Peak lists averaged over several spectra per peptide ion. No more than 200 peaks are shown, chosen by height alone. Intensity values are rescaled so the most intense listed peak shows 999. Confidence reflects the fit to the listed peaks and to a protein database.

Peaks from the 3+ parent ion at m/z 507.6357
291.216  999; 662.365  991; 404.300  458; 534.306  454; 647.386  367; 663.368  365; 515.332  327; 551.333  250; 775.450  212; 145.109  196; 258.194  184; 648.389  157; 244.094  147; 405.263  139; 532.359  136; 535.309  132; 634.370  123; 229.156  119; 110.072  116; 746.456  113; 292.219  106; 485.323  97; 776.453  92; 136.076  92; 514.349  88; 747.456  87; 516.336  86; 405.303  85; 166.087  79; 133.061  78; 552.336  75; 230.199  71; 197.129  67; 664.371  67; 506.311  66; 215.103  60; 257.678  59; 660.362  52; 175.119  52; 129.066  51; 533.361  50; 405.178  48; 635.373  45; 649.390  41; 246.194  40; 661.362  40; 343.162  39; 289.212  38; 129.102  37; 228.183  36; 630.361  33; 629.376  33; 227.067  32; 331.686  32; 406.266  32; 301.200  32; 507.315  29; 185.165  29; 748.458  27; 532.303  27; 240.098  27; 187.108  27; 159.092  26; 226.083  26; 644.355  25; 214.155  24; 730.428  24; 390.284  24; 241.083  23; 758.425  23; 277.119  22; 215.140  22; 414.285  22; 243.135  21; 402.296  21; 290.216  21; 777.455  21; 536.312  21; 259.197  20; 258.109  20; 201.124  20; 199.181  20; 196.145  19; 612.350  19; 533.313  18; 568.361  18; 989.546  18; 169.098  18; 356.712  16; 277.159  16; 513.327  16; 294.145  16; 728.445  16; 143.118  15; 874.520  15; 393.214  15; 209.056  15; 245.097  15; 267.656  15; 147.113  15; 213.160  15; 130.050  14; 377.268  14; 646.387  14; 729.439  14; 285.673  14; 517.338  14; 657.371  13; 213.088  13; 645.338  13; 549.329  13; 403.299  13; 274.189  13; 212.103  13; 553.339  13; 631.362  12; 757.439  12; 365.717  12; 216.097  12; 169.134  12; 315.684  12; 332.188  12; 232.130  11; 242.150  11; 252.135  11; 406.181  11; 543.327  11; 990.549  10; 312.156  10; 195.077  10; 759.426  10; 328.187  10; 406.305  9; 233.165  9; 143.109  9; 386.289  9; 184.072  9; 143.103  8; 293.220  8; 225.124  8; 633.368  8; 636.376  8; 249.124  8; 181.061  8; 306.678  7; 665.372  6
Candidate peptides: {"[iTRAQ4plex]-LFEQIVDQIK[iTRAQ4plex]": "secure, 99%"}
Mods: an iTRAQ 4-plex tag on the N-terminus and an iTRAQ 4-plex tag on K10 | Elemental formula: C65[13C]6H117N15[15N]2O19 | Calculated mass: 1519.8854 Da | Matched intensity: 75% | Species: Plasmodium falciparum | Order not shown by the fragments: none
Peak identities: 145.109 intact tag, 185.165 int IV-CO, 187.108 int VD-CO, 213.160 int IV, 214.155 int QI-CO, 215.103 int VD, 216.097 int DQ-CO, 230.199 a1, 240.098 int EQ-H2O, 242.150 int QI, 244.094 int DQ, 245.097 int DQ M+1, 249.124 int FE-CO, 258.109 int EQ, 258.194 b1, 259.197 b1 M+1, 274.189 y1-NH3, 277.119 int FE, 291.216 y1, 292.219 y1 M+1, 293.220 y1 M+2, 315.684 y4-NH3++, 328.187 int IVD, 343.162 int VDQ, 377.268 a2, 386.289 y2-H2O, 404.300 y2, 405.178 int FEQ, 405.263 b2, 405.303 y2 M+1, 406.181 int FEQ M+1, 406.266 b2 M+1, 406.305 y2 M+2, 514.349 y3-H2O, 515.332 y3-NH3, 516.336 y3-NH3 M+1, 517.338 y3-NH3 M+2, 532.359 y3, 533.361 y3 M+1, 534.306 b3, 535.309 b3 M+1, 536.312 b3 M+2, 629.376 y4-H2O, 630.361 y4-NH3, 631.362 y4-NH3 M+1, 634.370 a4, 635.373 a4 M+1, 636.376 a4 M+2, 644.355 b4-H2O, 645.338 b4-NH3, 647.386 y4, 648.389 y4 M+1, 649.390 y4 M+2, 662.365 b4, 663.368 b4 M+1, 664.371 b4 M+2, 665.372 b4 M+3, 728.445 y5-H2O, 729.439 y5-H2O M+1, 746.456 y5, 747.456 a5, 748.458 a5 M+1, 757.439 b5-H2O, 758.425 b5-NH3, 759.426 b5-NH3 M+1, 775.450 b5, 776.453 b5 M+1, 777.455 b5 M+2, 874.520 b6, 989.546 b7, 990.549 b7 M+1

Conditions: Sample species: Plasmodium falciparum. How were the ions fragmented? By HCD.